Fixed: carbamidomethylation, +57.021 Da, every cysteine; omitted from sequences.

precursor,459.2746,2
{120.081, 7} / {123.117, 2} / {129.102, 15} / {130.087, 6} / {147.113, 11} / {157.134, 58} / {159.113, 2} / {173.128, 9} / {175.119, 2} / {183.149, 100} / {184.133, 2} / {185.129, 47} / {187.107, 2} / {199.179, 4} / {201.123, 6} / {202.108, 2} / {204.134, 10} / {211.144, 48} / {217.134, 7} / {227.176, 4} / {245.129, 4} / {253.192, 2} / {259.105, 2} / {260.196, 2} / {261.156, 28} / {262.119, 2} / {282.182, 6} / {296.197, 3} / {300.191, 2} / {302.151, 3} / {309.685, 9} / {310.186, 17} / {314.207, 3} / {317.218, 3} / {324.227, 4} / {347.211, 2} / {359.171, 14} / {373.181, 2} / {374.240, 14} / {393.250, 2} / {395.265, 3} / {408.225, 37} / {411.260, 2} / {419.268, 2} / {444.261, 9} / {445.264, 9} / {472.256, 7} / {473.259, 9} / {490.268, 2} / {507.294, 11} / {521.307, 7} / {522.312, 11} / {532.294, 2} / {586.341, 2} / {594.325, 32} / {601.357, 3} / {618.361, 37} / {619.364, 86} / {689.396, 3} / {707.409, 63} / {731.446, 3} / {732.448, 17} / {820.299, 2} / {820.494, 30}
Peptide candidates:
1) PLLSVFGGK 0.99
Elemental formula: C44H72N10O11
Precursor error: -3.9 ppm
Intensity explained: 53%
Cleavages seen: 8 of 8
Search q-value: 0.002
Assignments: {"183.149": "a2", "707.409": "y7", "211.144": "b2", "408.225": "y4", "594.325": "y6", "820.494": "y8", "261.156": "y3", "129.102": "y1-H2O", "147.113": "y1", "507.294": "y5", "204.134": "y2", "173.128": "int(LS-CO)", "120.081": "imm(F)", "130.087": "y1-NH3", "282.182": "int(LSV-H2O)", "201.123": "int(LS)", "324.227": "b3", "199.179": "int(LL-CO)", "227.176": "int(LL)", "296.197": "int(LLS-H2O)", "314.207": "int(LLS)", "689.396": "y7-H2O", "411.260": "b4", "262.119": "int(FGG)", "490.268": "y5-NH3", "300.191": "int(LSV)", "393.250": "b4-H2O", "187.107": "y2-NH3"}

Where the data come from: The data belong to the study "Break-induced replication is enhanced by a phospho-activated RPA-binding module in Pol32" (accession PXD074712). The study covers Escherichia coli and Saccharomyces cerevisiae. Sample details: material: recombinant Trx-Pol32 RBM (aa 248-264) fusion protein expressed in E. coli; treatment: in vitro kinase reaction with TAP-tagged Cka2. Protease used: trypsin. The measurements used Orbitrap Exploris 480 as the mass spectrometer and HCD for fragmentation.